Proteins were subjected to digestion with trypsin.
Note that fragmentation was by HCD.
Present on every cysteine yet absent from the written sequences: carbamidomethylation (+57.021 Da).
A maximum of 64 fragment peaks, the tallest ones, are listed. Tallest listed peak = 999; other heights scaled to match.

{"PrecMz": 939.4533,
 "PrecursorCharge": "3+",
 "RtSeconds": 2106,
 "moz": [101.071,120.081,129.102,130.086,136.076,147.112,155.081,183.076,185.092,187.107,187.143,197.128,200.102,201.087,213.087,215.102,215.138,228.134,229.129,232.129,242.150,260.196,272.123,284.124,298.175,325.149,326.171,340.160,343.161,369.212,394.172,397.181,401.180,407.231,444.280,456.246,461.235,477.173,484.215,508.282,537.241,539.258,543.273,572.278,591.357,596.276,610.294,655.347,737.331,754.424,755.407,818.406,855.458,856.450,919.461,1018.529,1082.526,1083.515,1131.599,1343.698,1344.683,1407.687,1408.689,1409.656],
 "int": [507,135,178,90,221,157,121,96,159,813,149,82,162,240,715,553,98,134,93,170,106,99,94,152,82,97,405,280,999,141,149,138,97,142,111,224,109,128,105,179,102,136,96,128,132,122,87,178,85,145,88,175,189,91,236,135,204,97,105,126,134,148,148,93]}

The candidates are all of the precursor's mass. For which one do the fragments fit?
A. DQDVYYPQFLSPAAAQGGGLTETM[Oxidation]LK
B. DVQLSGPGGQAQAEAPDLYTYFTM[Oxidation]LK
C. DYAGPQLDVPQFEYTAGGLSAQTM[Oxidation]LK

B: DVQLSGPGGQAQAEAPDLYTYFTM[Oxidation]LK. Matched b and y ions stand at 4 for A, 14 for B and 4 for C.

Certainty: 0.99
Peaks accounted for: 101.071 imm(Q), 120.081 imm(F), 129.102 y1-H2O, 130.086 y1-NH3, 136.076 imm(Y), 147.112 y1, 155.081 GP internal, 183.076 AE-H2O internal, 185.092 PD-CO internal, 187.107 a2, 200.102 QA internal, 201.087 AE internal, 213.087 PD internal, 215.102 b2, 228.134 VQ internal, 242.150 QL internal, 260.196 y2, 272.123 AEA internal, 284.124 APD internal, 325.149 b3-H2O, 326.171 PDL internal, 340.160 PGGQ internal, 343.161 b3, 407.231 y3, 444.280 y4-CH4SO, 456.246 b4, 508.282 y4, 539.258 PGGQAQ internal, 543.273 b5, 655.347 y5, 818.406 y6, 855.458 y7-CH4SO, 919.461 y7, 1018.529 y8-CH4SO, 1082.526 y8, 1131.599 y9-CH4SO, 1407.687 y11, 1408.689 y11 iso1, 1409.656 b15